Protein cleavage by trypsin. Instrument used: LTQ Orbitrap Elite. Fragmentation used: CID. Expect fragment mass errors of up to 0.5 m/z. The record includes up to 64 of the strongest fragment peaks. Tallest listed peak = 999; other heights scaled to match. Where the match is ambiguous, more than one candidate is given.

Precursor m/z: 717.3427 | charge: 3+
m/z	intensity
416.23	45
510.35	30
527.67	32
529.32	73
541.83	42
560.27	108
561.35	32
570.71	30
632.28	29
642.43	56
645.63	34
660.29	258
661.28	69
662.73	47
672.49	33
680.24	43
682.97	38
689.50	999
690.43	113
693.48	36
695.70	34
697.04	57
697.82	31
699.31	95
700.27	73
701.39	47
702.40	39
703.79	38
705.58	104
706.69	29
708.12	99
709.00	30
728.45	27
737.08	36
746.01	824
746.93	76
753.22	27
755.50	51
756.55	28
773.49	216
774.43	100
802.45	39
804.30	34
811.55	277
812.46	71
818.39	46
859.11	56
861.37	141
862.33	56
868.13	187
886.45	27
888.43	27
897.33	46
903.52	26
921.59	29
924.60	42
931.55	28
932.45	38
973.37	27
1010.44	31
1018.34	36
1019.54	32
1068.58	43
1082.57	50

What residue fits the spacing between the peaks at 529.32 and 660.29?
Observed 130.97, residue mass 131.04, matched to methionine (M).

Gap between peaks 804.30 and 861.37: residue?
Gap: 57.07 | Match: glycine (G) | Residue mass: 57.02

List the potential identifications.
SSQIIMLPGGFSAGDEPDGSGK (0.99)

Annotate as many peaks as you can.
y15^2 at 689.50 | y16^2 at 746.01 | y17^2 at 811.55 | b6 at 660.29 | b7 at 773.49 | y18^2 at 868.13 | y9 at 861.37 | y6 at 560.27 | b7 M+1 at 774.43 | b5 at 529.32 | b6 M+1 at 661.28 | y9 M+1 at 862.33 | b4 at 416.23 | y19^2 at 924.60 | y10 at 932.45 | y8 at 804.30 | y6 M+1 at 561.35 | y11^2 at 510.35